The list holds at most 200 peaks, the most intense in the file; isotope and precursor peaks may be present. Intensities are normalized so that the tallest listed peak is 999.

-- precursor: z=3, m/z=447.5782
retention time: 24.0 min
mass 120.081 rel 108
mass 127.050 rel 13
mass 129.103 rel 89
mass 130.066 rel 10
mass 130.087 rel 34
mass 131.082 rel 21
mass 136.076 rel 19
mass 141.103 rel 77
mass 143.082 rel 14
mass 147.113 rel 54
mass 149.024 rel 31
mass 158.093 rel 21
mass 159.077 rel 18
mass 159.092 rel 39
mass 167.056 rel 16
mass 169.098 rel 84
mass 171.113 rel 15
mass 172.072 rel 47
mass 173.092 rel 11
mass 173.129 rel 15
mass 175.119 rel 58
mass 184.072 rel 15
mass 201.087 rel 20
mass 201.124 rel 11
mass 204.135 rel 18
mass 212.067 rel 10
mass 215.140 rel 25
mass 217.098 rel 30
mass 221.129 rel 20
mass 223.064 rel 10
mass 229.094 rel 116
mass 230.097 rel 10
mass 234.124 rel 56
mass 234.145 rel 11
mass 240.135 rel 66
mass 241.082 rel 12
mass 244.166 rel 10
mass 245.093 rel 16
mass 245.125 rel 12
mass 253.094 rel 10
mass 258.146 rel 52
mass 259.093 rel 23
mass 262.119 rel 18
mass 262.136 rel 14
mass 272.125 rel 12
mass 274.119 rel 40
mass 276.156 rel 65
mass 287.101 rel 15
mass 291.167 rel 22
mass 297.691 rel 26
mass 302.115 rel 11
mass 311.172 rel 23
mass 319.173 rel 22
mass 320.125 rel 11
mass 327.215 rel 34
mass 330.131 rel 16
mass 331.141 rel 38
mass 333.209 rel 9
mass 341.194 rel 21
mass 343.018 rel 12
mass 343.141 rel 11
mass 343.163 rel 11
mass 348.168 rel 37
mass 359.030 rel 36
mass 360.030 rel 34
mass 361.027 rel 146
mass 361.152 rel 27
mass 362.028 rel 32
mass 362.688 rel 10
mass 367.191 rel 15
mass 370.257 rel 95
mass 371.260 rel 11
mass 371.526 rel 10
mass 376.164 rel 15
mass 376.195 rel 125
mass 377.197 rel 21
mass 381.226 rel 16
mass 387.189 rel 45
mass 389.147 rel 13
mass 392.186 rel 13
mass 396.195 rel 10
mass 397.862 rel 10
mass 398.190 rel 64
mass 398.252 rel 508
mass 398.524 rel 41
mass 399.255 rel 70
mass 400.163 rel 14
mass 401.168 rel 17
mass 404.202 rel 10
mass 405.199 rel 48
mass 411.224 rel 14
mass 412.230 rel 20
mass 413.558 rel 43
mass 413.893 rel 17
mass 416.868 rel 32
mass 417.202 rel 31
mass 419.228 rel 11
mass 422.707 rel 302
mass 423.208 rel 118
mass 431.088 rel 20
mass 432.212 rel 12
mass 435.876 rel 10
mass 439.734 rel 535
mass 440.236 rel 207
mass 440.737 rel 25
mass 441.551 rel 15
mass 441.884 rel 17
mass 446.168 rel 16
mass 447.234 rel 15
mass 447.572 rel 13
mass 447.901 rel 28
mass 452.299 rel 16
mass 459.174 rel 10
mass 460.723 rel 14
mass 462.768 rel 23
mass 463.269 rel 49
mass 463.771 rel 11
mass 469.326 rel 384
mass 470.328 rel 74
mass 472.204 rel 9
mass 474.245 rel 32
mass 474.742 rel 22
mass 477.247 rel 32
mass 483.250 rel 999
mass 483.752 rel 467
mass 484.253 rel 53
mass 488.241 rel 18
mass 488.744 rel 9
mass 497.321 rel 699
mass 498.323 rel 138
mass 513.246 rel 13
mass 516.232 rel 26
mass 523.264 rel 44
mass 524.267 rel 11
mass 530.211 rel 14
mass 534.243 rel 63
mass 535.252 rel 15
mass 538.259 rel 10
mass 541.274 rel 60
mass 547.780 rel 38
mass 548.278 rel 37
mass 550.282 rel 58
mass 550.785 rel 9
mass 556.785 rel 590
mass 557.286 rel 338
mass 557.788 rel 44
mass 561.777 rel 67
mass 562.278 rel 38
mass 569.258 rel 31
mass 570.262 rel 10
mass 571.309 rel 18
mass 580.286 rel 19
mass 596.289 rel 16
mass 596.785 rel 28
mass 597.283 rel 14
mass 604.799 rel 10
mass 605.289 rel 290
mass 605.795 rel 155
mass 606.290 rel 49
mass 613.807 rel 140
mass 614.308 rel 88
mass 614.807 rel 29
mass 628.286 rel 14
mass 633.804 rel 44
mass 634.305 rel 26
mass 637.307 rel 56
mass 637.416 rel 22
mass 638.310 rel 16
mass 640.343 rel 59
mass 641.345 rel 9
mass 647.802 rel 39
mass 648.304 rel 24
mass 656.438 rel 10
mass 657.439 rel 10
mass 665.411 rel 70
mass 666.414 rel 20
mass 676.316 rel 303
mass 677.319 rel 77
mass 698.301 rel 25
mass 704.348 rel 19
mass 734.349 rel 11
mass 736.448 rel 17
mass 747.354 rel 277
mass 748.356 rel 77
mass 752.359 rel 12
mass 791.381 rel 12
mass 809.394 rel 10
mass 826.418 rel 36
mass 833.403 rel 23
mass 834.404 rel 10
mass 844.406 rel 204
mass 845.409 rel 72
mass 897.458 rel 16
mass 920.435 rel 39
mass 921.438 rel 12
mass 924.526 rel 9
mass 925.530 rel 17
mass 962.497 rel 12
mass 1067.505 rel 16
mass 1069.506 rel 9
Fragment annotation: 497.32 (b5), 398.25 (b4), 469.33 (a5), 676.32 (y6), 422.71 (y8^2), 747.35 (y7), 844.41 (y8), 498.32 (b5 iso1), 423.21 (y8^2 iso1), 370.26 (a4), 129.10 (y1-H2O), 748.36 (y7 iso1), 677.32 (y6 iso1), 470.33 (a5 iso1), 845.41 (y8 iso1), 399.26 (b4 iso1), 665.41 (b7), 240.14 (int PAA), 276.16 (y2), 534.24 (y4), 147.11 (y1), 258.15 (y2-H2O), 405.20 (y3), 387.19 (y3-H2O), 130.09 (y1-NH3), 327.22 (b3), 569.26 (int PAAAEE), 297.69 (b6^2), 516.23 (y4-H2O), 311.17 (int PAAA), 637.42 (a7), 666.41 (b7 iso1), 401.17 (int AAEE), 736.45 (b8), 381.23 (b4-NH3), 330.13 (int AEE), 535.25 (y4 iso1), 272.13 (int AAE), 371.26 (a4 iso1), 343.16 (int AAAE), 570.26 (int PAAAEE iso1), 459.17 (int AEEE), 333.21 (b7^2)
Ranked matches:
- RAVAVPAAAEEEK (99%)
Mods: none | Formula: C57H97N17O20 | Theoretical neutral mass: 1339.7096 Da | Precursor mass error: +2.4 ppm | Explained intensity: 36% | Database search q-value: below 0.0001 | Measured neutral mass: 1339.713 Da | Stretches of unproven order: R1-V3
Probable co-eluting peptide: ASNGDAWVEAHGK/3 at m/z 447.88, with 159.08 (b2), 204.14 (y2), 341.19 (y3), 412.23 (y4), 541.27 (y5), 640.34 (y6), 826.42 (y7), 897.46 (y8), 1069.51 (y10)

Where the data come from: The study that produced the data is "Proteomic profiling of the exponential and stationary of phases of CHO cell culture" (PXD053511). The sample was taken from Cricetulus griseus. The sample: strain: CHO-K1GS (non-antibody producing); material: cell pellet; medium: CD FortiCHO with 4 mM L-glutamine; treatment: cycloheximide before harvest; dose: 100 µg/ml for 5 min; time: 96 h (exponential phase). Protein cleavage by trypsin. Setup: Orbitrap Eclipse, HCD.